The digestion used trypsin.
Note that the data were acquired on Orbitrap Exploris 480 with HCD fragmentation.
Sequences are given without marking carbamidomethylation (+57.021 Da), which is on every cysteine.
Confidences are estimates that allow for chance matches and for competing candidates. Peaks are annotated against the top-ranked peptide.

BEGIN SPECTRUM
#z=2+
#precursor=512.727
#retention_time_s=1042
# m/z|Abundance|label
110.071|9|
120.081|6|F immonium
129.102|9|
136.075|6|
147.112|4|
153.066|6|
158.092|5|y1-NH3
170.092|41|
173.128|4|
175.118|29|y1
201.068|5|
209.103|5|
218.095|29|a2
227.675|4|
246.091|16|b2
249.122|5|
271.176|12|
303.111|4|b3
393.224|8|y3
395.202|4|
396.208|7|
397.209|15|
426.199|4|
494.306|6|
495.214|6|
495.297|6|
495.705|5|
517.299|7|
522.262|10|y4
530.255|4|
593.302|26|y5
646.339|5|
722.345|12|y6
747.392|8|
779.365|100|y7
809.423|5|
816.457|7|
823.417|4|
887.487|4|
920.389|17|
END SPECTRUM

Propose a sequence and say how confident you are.
NMGEAEFAR - firm

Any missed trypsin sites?
Missed cleavages: none.